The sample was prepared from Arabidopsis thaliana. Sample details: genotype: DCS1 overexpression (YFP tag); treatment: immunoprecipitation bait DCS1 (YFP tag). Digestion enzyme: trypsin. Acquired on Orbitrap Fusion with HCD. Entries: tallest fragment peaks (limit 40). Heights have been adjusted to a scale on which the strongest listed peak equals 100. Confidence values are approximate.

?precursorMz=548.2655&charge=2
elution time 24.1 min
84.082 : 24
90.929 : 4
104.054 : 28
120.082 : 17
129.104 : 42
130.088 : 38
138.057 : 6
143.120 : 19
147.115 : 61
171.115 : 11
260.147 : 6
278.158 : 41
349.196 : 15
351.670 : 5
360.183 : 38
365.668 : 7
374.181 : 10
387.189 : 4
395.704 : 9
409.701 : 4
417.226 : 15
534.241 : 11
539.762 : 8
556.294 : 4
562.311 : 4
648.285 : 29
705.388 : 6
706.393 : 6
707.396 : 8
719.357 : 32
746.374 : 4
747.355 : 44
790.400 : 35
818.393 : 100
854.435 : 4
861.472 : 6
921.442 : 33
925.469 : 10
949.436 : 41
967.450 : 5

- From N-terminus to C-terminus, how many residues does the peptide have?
  It has 9 residues.

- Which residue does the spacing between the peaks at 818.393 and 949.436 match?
  With a residue mass of 131.040, methionine (M) matches the gap of 131.043.

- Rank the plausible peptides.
  FDRDNVAMK
Certainty: high, 99%

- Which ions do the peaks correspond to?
  Imm-K-NH3 at 84.08 | Imm-M at 104.05 | Imm-F at 120.08 | y1-H2O+ at 129.10 | y1-NH3+ at 130.09 | int. VA-CO at 143.12 | y1+ at 147.12 | int. VA at 171.12 | y2-H2O+ at 260.15 | y2+ at 278.16 | y3+ at 349.20 | b6-NH3++ at 365.67 | b6++ at 374.18 | b7++ at 409.70 | y7++ at 417.23 | b4+ at 534.24 | precursor-NH3++ at 539.76 | y5+ at 562.31 | b5+ at 648.29 | a6+ at 719.36 | b6+ at 747.36 | a7+ at 790.40 | b7+ at 818.39 | a8+ at 921.44 | b8+ at 949.44

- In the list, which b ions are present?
  b4, b5, b6, b7 and b8.

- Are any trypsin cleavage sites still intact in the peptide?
  Yes, 1; the enzyme did not cut after R3.

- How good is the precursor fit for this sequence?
  Since the calculated m/z is 548.2662, the error works out to -1.3 ppm.